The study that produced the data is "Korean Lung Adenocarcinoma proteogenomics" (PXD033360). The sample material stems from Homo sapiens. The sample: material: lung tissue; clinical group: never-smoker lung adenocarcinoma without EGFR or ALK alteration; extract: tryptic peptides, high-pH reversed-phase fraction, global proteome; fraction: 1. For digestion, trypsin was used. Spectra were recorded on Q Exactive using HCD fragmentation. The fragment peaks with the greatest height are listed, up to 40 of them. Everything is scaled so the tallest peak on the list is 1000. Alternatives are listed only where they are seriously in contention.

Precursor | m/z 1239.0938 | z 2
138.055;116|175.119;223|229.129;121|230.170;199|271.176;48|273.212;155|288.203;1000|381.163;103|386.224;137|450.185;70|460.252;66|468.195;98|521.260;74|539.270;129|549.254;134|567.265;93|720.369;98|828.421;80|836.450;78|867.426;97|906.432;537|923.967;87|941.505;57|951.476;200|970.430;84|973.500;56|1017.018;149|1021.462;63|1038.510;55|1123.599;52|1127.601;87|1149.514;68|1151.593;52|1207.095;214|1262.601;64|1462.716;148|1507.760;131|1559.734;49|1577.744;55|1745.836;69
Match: (tmt)-C(triox)SVIRDSLLQDGEFSM(ox)DLR (strong)
Mods: a TMT 6/10/11-plex tag on the N-terminus, trioxidation on C1 and oxidation on M16 | Intensity explained: 74% | Backbone bonds with an ion: 10 of 18 | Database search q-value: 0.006 | Protein match: Profilin-1 (PFN1, P07737) | Measured neutral mass: 2476.173 Da | Residues whose order the peaks leave open: I4-R5, L9-D11, G12-D17
Fragment annotation: 175.119 [y1+] | 288.203 [y2+] | 970.430 [y8+] | 381.163 [b1+] | 468.195 [b2+] | 567.265 [b3+] | 836.450 [b5+] | 951.476 [b6+] | 1038.510 [b7+] | 1151.593 [b8+] | 1507.760 [b11+] | 271.176 [y2-NH3+] | 720.369 [y6-CH4SO+] | 906.432 [y8-CH4SO+] | 1021.462 [y9-CH4SO+] | 1149.514 [y10-CH4SO+] | 1262.601 [y11-CH4SO+] | 1462.716 [y13-CH4SO+] | 1577.744 [y14-CH4SO+] | 450.185 [b2-H2O+] | 549.254 [b3-H2O+] | 539.270 [a3+] | 1123.599 [a8+] | 1207.095 [p-CH4SO++] | 230.170 [tag ion]